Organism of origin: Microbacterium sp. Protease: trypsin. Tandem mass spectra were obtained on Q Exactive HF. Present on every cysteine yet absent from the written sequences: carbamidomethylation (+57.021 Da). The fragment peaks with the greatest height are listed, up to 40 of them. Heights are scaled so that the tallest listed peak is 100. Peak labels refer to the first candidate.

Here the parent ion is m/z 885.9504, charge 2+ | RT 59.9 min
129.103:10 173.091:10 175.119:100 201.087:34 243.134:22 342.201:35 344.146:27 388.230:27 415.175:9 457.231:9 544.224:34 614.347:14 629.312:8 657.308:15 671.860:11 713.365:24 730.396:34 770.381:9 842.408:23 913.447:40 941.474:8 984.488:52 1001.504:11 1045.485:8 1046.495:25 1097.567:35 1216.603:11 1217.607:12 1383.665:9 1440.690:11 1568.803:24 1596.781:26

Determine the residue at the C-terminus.
Arginine [R].

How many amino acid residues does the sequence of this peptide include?
A total of 16 residues.

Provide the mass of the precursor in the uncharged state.
Subtract 1.00728 from the m/z and multiply the result by 2: 1769.886 Da.

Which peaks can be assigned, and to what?
175.12 is y1 +R, 388.23 is y3 +NV, 730.40 is y6 +GRE, 1001.50 is y9 +AAE, 614.35 is y11 2+ +LL, 671.86 is y12 2+ +D, 201.09 is b2 +AE, 544.22 is b5 +IDD, 657.31 is b6 +L, 770.38 is b7 +L, 1383.67 is b13, 1596.78 is b15 +NV, 713.37 is y6-NH3, 842.41 is y7-NH3, 913.45 is y8-NH3, 457.23 is y8-NH3 2+, 984.49 is y9-NH3, 1097.57 is y10-NH3, 1440.69 is y13-NH3, 173.09 is a2, 629.31 is a6, 243.13 is internal EI, 342.20 is internal DLL, 344.15 is internal IDD

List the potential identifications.
AEIDDLLAAEGRENVR
Reliability: very strong
Other possibilities: none found